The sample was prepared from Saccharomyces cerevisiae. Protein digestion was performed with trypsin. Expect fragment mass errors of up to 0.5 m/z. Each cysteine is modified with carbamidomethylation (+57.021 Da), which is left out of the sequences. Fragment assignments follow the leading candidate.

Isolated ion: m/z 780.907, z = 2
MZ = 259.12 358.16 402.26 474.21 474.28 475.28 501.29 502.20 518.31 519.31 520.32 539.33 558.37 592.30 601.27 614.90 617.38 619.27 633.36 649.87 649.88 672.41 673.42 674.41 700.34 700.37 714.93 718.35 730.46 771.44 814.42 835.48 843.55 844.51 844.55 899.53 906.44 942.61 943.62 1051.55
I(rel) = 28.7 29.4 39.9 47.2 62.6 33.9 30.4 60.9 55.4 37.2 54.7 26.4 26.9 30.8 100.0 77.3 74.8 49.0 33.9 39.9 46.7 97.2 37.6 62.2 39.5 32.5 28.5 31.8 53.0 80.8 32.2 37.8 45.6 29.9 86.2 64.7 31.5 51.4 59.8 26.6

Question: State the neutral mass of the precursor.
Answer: Result 1559.799 Da; calc: (m/z − 1.00728) × 2.

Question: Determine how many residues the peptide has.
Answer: 13 residues.

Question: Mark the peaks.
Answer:
518.31: y4+
617.38: y5+
730.46: y6+
843.55: y7+
942.61: y8+
520.32: b4+
619.27: b5+
718.35: b6+
259.12: b2-H2O+
502.20: b4-H2O+
601.27: b5-H2O+
700.34: b6-H2O+
844.51: y7+ 13C

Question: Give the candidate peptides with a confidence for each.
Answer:
1) EM(ox)ENVVLLVWANK (confidence 99%)

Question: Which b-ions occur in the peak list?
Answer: b4, b5 and b6.

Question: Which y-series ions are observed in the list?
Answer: y4, y5, y6, y7 and y8.